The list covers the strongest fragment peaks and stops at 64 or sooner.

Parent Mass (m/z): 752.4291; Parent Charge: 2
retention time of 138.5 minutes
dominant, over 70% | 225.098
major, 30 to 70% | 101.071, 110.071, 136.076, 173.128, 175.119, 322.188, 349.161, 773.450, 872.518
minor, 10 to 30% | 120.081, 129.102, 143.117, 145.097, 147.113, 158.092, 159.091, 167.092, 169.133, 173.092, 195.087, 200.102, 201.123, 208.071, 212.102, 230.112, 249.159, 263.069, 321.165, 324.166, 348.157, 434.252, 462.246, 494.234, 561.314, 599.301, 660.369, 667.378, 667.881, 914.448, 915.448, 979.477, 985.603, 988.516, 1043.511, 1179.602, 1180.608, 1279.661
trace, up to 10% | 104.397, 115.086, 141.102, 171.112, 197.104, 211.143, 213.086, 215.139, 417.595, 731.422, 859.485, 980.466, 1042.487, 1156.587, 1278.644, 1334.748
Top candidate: VAPGGHLVLSGVLER [probable, 90%]
Mods: none; Chemical formula: C67H114N20O19; Intensity explained: 34%; Bonds covered: 6 of 14; Species: Bordetella bronchiseptica; Measured neutral mass: 1502.844 Da; Order not shown by the fragments: V1-A2, P3-H6, S10-E14
Annotated peaks: 110.071 imm H | 143.117 a2 | 158.092 y1-NH3 | 171.112 b2 | 175.119 y1 | 212.102 internal PGG | 349.161 internal PGGH | 462.246 internal PGGHL | 561.314 internal PGGHLV | 660.369 y6 | 667.378 y13²⁺ | 667.881 y13²⁺ 13C | 731.422 b8 | 773.450 y7 | 872.518 y8 | 985.603 y9
Probably co-isolated: SHVTVSAIVDGDFR, charge 2, m/z 751.88; its peaks: 225.098 b2 | 322.188 y2 | 324.166 b3 | 494.234 y4 | 979.477 y9 | 1179.602 y11

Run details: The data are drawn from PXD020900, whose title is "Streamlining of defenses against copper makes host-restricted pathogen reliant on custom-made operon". Organism of origin: Bordetella bronchiseptica. Experimental condition: material: cells; medium: Stainer-Scholte medium. Proteins were subjected to digestion with trypsin. The experiment used Q Exactive as its mass spectrometer.